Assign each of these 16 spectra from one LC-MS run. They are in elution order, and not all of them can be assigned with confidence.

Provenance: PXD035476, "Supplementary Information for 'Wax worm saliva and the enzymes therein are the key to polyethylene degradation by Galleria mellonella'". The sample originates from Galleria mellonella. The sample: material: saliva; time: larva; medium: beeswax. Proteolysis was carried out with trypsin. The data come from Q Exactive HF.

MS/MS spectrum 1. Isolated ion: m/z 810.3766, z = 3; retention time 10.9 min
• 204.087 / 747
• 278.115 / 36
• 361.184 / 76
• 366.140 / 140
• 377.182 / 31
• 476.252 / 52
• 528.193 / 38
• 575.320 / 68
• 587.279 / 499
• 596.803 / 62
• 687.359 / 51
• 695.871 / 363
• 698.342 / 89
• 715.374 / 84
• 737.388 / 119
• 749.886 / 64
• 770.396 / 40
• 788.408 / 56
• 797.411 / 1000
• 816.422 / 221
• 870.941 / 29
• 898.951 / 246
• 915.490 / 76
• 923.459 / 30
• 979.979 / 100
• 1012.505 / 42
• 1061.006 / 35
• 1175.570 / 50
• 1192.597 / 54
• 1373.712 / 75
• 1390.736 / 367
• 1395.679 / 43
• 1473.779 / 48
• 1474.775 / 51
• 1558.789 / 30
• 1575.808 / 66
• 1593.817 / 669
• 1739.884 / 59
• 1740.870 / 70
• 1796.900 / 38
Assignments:
m/z 204.087: oxonium HexNAc
m/z 278.115: int. YN
m/z 361.184: y3
m/z 366.140: oxonium HexHexNAc
m/z 377.182: int. VYN
m/z 476.252: b4
m/z 528.193: oxonium Hex2HexNAc
m/z 575.320: b5
m/z 587.279: y5
m/z 596.803: y10^2+
m/z 695.871: Y0^2+
m/z 698.342: y6-NH3
m/z 715.374: y6
m/z 797.411: Y1^2+
m/z 816.422: y7
m/z 898.951: Y2^2+
m/z 915.490: y8
m/z 979.979: Y3^2+
m/z 1012.505: y9-NH3
m/z 1061.006: Y4^2+
m/z 1175.570: y10-NH3
m/z 1192.597: y10
m/z 1390.736: Y0
m/z 1593.817: Y1
m/z 1739.884: Y1+Fuc
m/z 1796.900: Y2
Possible peptides:
1) VVYN(+1038.38)VTKPEGER | 90%
PTMs: an N-glycan of composition HexNAc2Hex3Fuc1 on N4

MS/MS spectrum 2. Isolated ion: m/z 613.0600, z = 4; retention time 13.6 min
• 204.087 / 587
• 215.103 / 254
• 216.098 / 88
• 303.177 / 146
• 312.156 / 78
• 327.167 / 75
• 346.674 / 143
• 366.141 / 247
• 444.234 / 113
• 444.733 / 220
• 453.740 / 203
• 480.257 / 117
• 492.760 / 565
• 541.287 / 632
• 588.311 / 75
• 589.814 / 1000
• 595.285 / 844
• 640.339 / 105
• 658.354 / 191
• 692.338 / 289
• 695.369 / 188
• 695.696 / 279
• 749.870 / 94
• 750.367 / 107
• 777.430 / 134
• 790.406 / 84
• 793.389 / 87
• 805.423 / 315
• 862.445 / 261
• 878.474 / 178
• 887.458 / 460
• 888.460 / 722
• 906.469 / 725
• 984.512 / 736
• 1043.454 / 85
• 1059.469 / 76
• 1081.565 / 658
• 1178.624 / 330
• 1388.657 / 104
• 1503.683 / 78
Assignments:
m/z 204.087: oxonium HexNAc
m/z 303.177: y2
m/z 346.674: b6^2+
m/z 366.141: oxonium HexHexNAc
m/z 444.234: y7^2+
m/z 444.733: b8-H2O^2+
m/z 453.740: b8^2+
m/z 480.257: b4
m/z 492.760: y8^2+
m/z 541.287: y9^2+
m/z 589.814: y10^2+
m/z 595.285: b5
m/z 640.339: y11^2+
m/z 692.338: b6
m/z 695.369: Y0^3+
m/z 777.430: a7
m/z 790.406: y6
m/z 805.423: b7
m/z 878.474: a8
m/z 887.458: y7
m/z 888.460: b8-H2O
m/z 906.469: b8
m/z 984.512: y8
m/z 1081.565: y9
m/z 1178.624: y10
Possible peptides:
1) RPPEDPITPPPPTKEEQR plus O-linked sugar of composition HexNAc1Hex1 (+365.132 Da), site not determined | 90%

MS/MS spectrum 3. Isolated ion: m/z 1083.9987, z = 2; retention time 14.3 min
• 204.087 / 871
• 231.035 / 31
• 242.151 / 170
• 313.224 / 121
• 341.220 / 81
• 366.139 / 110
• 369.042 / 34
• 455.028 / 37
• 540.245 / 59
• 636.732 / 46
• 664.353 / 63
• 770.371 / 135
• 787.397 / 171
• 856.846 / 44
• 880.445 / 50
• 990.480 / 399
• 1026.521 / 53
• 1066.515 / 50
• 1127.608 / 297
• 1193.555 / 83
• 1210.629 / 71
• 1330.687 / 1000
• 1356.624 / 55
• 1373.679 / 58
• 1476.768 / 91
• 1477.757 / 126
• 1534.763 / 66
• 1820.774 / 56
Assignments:
m/z 204.087: oxonium HexNAc
m/z 242.151: b3
m/z 313.224: a4
m/z 341.220: b4
m/z 366.139: oxonium HexHexNAc
m/z 540.245: int. PNDNV
m/z 770.371: y7-NH3
m/z 787.397: y7
m/z 880.445: b9
m/z 1127.608: Y0
m/z 1330.687: Y1
m/z 1476.768: Y1+Fuc
Possible peptides:
1) AIGVPNDNVTK carrying about 1038 Da of N-glycan of unsettled composition, taking the precursor as the M+1 isotope peak | 90%

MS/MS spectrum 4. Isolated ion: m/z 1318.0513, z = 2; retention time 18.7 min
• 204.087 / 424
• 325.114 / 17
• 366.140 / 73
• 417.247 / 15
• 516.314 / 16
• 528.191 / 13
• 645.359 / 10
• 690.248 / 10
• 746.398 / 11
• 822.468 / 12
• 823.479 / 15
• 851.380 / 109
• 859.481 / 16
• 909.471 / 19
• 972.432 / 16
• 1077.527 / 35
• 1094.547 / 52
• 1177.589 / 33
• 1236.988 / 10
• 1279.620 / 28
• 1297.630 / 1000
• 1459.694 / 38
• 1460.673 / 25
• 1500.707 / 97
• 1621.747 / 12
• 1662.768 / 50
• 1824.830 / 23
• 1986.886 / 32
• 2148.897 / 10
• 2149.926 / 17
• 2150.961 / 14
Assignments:
m/z 204.087: oxonium HexNAc
m/z 366.140: oxonium HexHexNAc
m/z 417.247: y3
m/z 516.314: y4
m/z 528.191: oxonium Hex2HexNAc
m/z 645.359: y5
m/z 746.398: y6
m/z 909.471: y7
m/z 1094.547: Y0
m/z 1297.630: Y1
m/z 1500.707: Y2
m/z 1662.768: Y3
m/z 1824.830: Y4
m/z 1986.886: Y5
Possible peptides:
1) ANYTEVIER plus an N-glycan near 1541 Da; its composition is open | 90%

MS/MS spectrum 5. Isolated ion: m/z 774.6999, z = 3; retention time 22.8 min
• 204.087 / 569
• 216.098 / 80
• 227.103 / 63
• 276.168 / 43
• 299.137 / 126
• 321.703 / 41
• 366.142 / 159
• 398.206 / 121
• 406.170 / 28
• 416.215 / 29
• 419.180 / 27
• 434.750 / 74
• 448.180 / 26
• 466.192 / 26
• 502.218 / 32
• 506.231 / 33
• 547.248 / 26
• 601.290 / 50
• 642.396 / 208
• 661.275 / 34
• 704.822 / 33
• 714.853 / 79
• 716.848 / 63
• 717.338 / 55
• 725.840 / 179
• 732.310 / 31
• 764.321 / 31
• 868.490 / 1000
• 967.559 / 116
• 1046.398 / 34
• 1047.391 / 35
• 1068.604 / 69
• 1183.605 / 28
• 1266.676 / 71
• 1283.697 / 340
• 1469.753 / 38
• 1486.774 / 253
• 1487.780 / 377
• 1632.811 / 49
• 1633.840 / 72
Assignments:
m/z 204.087: oxonium HexNAc
m/z 216.098: b2
m/z 227.103: int. PE
m/z 299.137: b3-H2O
m/z 321.703: y6^2+
m/z 366.142: oxonium HexHexNAc
m/z 398.206: b4-H2O
m/z 416.215: b4
m/z 434.750: y8^2+
m/z 642.396: y6
m/z 868.490: y8
m/z 967.559: y9
m/z 1068.604: y10
m/z 1283.697: Y0
m/z 1486.774: Y1
m/z 1487.780: Y1 iso1
Possible peptides:
1) N(+1038.38)TTVPEPTGIVR | 90%
PTMs: an N-glycan of composition HexNAc2Hex3Fuc1 on N1
From protein: Possible lysine-specific histone demethylase 1-like (LOC113514762, A0ABM3MBA7)

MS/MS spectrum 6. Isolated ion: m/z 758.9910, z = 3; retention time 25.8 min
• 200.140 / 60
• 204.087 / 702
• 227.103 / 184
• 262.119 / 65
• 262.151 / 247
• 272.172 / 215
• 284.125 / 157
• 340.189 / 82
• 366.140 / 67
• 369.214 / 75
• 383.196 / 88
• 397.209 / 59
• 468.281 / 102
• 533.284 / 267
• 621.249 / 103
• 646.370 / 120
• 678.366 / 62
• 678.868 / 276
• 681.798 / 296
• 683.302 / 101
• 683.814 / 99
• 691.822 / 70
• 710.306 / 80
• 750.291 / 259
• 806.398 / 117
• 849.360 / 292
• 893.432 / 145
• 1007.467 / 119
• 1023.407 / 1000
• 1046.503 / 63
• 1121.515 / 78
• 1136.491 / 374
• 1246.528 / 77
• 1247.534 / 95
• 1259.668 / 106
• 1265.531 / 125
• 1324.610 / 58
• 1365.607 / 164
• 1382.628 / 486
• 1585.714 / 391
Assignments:
m/z 204.087: oxonium HexNAc
m/z 262.119: b2
m/z 272.172: y2
m/z 366.140: oxonium HexHexNAc
m/z 533.284: y5
m/z 646.370: y6
m/z 691.822: Y0^2+
m/z 806.398: y7
m/z 893.432: y8
m/z 1007.467: y9
m/z 1121.515: y10
m/z 1382.628: Y0
m/z 1585.714: Y1
Possible peptides:
1) FNNNSC(+57.02)LGGFPR and an N-glycan of composition HexNAc2Hex3 (+892.317 Da), position not fixed by the fragments | 90%

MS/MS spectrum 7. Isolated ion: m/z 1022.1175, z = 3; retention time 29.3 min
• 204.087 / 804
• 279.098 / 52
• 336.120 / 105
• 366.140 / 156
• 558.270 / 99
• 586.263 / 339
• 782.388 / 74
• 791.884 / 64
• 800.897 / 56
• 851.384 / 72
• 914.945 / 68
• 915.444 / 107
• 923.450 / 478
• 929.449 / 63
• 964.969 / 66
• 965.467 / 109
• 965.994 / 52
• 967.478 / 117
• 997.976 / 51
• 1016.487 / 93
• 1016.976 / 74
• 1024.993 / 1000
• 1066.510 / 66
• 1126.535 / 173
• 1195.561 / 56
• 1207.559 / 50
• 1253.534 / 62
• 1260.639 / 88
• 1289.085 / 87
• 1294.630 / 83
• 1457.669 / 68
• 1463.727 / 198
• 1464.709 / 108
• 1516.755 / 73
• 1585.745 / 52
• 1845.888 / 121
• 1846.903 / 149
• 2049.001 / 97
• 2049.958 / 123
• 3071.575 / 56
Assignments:
m/z 204.087: oxonium HexNAc
m/z 279.098: b2
m/z 336.120: b3
m/z 366.140: oxonium HexHexNAc
m/z 558.270: a5
m/z 586.263: b5
m/z 782.388: b7
m/z 923.450: Y0^2+
m/z 929.449: b8
m/z 1024.993: Y1^2+
m/z 1066.510: b9
m/z 1126.535: Y2^2+
m/z 1195.561: b10
m/z 1207.559: Y3^2+
m/z 1260.639: y11
m/z 1294.630: b11
m/z 1457.669: b12
m/z 1585.745: b14
m/z 1845.888: Y0
m/z 1846.903: Y0 iso1
m/z 2049.001: Y1
Possible peptides:
1) DYGLHPVFHEVYGAN(+1216.42)K at M+2 | 90%
PTMs: an N-glycan of composition HexNAc2Hex5 on N15
From protein: Transferrin (LOC113509694, Q6UQ29)

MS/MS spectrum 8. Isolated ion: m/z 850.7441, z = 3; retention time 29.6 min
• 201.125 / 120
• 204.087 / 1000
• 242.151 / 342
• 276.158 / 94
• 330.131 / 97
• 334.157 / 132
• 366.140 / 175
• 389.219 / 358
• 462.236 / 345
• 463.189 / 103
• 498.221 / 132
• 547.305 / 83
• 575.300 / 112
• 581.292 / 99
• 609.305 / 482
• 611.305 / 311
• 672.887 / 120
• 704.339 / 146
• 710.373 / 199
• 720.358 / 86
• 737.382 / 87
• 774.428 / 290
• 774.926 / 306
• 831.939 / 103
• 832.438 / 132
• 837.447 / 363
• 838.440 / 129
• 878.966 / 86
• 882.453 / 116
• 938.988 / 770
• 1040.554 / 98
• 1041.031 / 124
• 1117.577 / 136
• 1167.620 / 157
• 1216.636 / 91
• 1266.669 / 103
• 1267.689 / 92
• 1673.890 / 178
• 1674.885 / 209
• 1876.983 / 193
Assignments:
m/z 204.087: oxonium HexNAc
m/z 330.131: b3
m/z 366.140: oxonium HexHexNAc
m/z 498.221: b5
m/z 611.305: b6
m/z 672.887: y12^2+
m/z 710.373: b7
m/z 837.447: Y0^2+
m/z 938.988: Y1^2+
m/z 1673.890: Y0
m/z 1674.885: Y0 iso1
m/z 1876.983: Y1
Possible peptides:
1) VDDPALVNIANKYNK, glycosylated (about 876 Da of glycan, composition uncertain) | 90%

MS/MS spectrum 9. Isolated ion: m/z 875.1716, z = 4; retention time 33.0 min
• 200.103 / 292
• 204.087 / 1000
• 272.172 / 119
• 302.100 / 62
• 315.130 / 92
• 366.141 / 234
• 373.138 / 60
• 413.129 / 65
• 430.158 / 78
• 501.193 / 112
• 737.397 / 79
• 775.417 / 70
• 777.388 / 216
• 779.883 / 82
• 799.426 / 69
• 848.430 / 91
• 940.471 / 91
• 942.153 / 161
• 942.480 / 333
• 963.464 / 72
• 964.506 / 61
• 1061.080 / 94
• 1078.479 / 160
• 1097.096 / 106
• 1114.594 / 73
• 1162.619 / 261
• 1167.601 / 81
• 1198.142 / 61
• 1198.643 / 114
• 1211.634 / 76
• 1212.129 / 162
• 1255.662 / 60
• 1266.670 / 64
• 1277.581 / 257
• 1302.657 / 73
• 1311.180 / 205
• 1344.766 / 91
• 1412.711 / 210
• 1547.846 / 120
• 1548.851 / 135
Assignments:
m/z 200.103: b2
m/z 204.087: oxonium HexNAc
m/z 302.100: int. DDA
m/z 315.130: b3
m/z 366.141: oxonium HexHexNAc
m/z 413.129: b4-NH3
m/z 430.158: b4
m/z 501.193: b5
m/z 737.397: y6
m/z 779.883: b15^2+
m/z 942.153: Y1^3+
m/z 942.480: Y1^3+ iso1
m/z 1061.080: y19^2+
m/z 1211.634: y22^2+
m/z 1212.129: y22^2+ iso1
m/z 1277.581: b12
m/z 1311.180: Y0^2+
m/z 1344.766: y12
m/z 1412.711: Y1^2+
Possible peptides:
1) AQDDAPPPRVDDPALVNIANKYNK plus an N-glycan near 876 Da; its composition is open | 90%

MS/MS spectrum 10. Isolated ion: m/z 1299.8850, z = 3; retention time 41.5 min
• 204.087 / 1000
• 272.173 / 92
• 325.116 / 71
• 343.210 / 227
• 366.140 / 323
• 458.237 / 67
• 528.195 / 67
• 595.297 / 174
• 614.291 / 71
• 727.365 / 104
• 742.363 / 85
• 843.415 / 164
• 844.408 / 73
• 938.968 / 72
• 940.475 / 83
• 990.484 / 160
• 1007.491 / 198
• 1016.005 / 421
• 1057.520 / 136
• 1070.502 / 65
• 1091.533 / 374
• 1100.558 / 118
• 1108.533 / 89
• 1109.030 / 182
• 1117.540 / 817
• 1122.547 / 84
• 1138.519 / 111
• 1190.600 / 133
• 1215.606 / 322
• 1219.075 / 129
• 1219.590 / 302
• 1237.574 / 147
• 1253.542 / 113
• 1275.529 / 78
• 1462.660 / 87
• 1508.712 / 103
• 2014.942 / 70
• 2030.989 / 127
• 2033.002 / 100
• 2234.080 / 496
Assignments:
m/z 204.087: oxonium HexNAc
m/z 272.173: y2
m/z 343.210: y3
m/z 366.140: oxonium HexHexNAc
m/z 458.237: y4
m/z 528.195: oxonium Hex2HexNAc
m/z 595.297: y5
m/z 727.365: b7
m/z 742.363: y6
m/z 843.415: y7
m/z 940.475: b9
m/z 990.484: y8
m/z 1016.005: Y0^2+
m/z 1091.533: y9
m/z 1117.540: Y1^2+
m/z 1190.600: y10
m/z 1219.075: Y2^2+
m/z 2030.989: Y0
m/z 2234.080: Y1
Possible peptides:
1) IEDAANLN(+1864.63)VTFTFHDAPR at M+2 | 90%
PTMs: an N-glycan of composition HexNAc2Hex9 on N8
From protein: Insecticyanin-A-like (LOC113514606, A0ABM3MYY2)

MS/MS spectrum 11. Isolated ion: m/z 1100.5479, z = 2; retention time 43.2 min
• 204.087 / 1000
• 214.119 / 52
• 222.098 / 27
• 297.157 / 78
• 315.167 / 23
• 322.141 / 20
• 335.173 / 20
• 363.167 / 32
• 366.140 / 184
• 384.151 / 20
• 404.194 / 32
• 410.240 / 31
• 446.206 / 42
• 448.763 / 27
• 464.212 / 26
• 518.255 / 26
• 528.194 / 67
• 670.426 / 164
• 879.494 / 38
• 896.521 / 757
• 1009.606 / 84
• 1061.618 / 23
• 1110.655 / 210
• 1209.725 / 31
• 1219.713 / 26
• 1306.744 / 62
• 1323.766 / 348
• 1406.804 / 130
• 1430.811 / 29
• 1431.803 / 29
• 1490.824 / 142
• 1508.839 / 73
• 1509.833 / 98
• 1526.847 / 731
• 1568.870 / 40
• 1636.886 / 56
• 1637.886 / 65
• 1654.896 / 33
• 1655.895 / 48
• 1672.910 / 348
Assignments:
m/z 204.087: oxonium HexNAc
m/z 214.119: b2
m/z 297.157: b3-H2O
m/z 315.167: b3
m/z 366.140: oxonium HexHexNAc
m/z 410.240: b4-H2O
m/z 448.763: y8^2+
m/z 528.194: oxonium Hex2HexNAc
m/z 670.426: y6
m/z 879.494: y8-NH3
m/z 896.521: y8
m/z 1009.606: y9
m/z 1110.655: y10
m/z 1209.725: y11
m/z 1323.766: Y0
m/z 1526.847: Y1
m/z 1672.910: Y1+Fuc
Possible peptides:
1) N(+876.32)VTIPEPTAILR | 90%
PTMs: an N-glycan of composition HexNAc2Hex2Fuc1 on N1
From protein: Spermine oxidase-like isoform X1 (LOC113510349, A0ABM3MB18)

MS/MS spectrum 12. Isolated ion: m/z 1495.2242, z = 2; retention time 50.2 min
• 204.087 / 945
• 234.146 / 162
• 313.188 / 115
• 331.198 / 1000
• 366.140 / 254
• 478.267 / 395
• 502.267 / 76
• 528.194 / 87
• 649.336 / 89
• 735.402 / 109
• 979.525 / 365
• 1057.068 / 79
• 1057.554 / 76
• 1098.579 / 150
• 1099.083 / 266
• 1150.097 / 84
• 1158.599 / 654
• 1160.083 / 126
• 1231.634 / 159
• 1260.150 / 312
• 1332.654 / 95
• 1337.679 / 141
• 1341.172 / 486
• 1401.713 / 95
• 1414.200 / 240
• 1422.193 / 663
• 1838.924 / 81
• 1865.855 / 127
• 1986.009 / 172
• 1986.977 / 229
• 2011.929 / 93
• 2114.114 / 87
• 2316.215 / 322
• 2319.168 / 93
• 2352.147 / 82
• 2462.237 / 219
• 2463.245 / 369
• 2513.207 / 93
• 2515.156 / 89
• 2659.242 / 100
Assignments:
m/z 204.087: oxonium HexNAc
m/z 234.146: y2
m/z 313.188: y3-H2O
m/z 331.198: y3
m/z 366.140: oxonium HexHexNAc
m/z 478.267: y4
m/z 502.267: int. PFGSL
m/z 528.194: oxonium Hex2HexNAc
m/z 649.336: int. PFGSLF
m/z 735.402: y7
m/z 979.525: y9
m/z 1057.068: Y0^2+
m/z 1158.599: Y1^2+
m/z 1231.634: b11
m/z 1260.150: Y2^2+
m/z 1341.172: Y3^2+
m/z 1401.713: y13
m/z 1422.193: Y4^2+
m/z 2316.215: Y1
m/z 2462.237: Y1+Fuc
m/z 2463.245: Y1+Fuc iso1
Possible peptides:
1) RQN(+876.32)ITVTGYTPFGSLFPSK | 90%
PTMs: an N-glycan of composition HexNAc2Hex2Fuc1 on N3
From protein: Aldo-keto reductase AKR2E4-like (LOC113514035, A0ABM3N0R4)

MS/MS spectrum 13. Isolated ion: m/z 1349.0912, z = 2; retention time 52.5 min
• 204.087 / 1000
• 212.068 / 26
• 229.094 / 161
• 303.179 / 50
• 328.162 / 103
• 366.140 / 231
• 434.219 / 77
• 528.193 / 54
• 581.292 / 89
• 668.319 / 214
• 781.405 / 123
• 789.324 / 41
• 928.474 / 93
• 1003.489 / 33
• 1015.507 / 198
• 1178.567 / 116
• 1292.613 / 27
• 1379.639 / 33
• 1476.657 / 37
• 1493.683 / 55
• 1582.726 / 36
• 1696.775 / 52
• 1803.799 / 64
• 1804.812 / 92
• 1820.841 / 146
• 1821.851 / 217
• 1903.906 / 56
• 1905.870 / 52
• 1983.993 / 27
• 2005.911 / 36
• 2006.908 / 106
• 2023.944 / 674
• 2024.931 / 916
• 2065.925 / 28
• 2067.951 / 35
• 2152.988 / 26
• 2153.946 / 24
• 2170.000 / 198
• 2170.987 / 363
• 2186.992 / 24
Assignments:
m/z 204.087: oxonium HexNAc
m/z 212.068: b2-NH3
m/z 229.094: b2
m/z 303.179: y2
m/z 328.162: b3
m/z 366.140: oxonium HexHexNAc
m/z 434.219: y3
m/z 528.193: oxonium Hex2HexNAc
m/z 581.292: y4
m/z 668.319: y5
m/z 781.405: y6
m/z 789.324: b7-NH3
m/z 928.474: y7
m/z 1015.507: y8
m/z 1178.567: y9
m/z 1292.613: y10
m/z 1379.639: y11
m/z 1476.657: y12-NH3
m/z 1493.683: y12
m/z 1820.841: Y0
m/z 1821.851: Y0 iso1
m/z 2023.944: Y1
m/z 2024.931: Y1 iso1
m/z 2170.000: Y1+Fuc
m/z 2170.987: Y1+Fuc iso1
Possible peptides:
1) NNVNSN(+876.32)YSFLSFMQR | 90%
PTMs: an N-glycan of composition HexNAc2Hex2Fuc1 on N6

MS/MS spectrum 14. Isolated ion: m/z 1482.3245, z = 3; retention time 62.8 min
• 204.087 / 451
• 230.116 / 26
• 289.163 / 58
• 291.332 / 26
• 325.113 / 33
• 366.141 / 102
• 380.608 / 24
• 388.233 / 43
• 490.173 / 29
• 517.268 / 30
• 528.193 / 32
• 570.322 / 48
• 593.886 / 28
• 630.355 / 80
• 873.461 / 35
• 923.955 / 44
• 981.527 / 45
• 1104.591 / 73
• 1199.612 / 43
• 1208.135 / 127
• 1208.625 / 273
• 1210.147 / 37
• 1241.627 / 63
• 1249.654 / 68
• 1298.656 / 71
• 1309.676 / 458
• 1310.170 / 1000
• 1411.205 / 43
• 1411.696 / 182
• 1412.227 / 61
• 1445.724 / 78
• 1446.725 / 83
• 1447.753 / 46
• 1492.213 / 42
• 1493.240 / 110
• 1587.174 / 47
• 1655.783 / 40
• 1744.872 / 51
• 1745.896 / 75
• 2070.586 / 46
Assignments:
m/z 204.087: oxonium HexNAc
m/z 230.116: b3
m/z 289.163: y3
m/z 366.141: oxonium HexHexNAc
m/z 388.233: y4
m/z 517.268: y5
m/z 528.193: oxonium Hex2HexNAc
m/z 570.322: b6
m/z 630.355: y6
m/z 873.461: Y1^3+
m/z 1104.591: y10
m/z 1208.135: Y0^2+
m/z 1241.627: y11
m/z 1298.656: y12
m/z 1309.676: Y1^2+
m/z 1310.170: Y1^2+ iso1
m/z 1411.205: Y2^2+
m/z 1411.696: Y2^2+ iso1
m/z 1445.724: y13
m/z 1446.725: y13 iso1
m/z 1492.213: Y3^2+
m/z 1744.872: y16
Possible peptides:
1) SAALN(+2028.74)LTAEVFGHNFNVLEVGGR at M+1 | 90%
PTMs: an N-glycan of composition HexNAc6Hex5 on N5
From protein: Apolipophorin isoform X1 (LOC113521068, A0A6J1X726)

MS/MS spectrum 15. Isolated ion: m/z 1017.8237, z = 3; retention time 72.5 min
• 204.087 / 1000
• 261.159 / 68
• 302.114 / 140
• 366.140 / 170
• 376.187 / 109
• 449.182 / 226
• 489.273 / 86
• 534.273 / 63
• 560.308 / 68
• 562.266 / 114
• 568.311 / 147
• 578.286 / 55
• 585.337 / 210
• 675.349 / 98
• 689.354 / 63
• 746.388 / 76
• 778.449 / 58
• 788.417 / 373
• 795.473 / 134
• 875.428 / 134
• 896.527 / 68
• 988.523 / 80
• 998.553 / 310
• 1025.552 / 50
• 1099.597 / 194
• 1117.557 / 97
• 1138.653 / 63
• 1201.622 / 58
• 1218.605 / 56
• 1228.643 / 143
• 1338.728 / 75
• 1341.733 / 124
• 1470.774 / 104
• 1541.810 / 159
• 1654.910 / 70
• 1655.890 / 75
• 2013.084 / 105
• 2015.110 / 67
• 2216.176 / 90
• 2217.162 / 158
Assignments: -
Possible peptides: unknown

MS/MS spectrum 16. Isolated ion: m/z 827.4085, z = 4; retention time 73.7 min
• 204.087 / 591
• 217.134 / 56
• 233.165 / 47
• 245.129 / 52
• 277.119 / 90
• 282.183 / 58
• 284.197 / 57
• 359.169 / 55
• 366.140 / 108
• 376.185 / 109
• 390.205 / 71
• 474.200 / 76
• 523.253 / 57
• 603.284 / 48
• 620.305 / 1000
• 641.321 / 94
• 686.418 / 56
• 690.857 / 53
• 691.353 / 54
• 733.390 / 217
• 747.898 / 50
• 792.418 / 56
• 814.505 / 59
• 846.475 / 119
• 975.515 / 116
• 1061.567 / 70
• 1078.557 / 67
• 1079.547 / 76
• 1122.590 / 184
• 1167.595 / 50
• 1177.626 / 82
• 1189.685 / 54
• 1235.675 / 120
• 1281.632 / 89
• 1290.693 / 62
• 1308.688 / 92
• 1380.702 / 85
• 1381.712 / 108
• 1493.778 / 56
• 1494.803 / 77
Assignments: -
Possible peptides: no confident match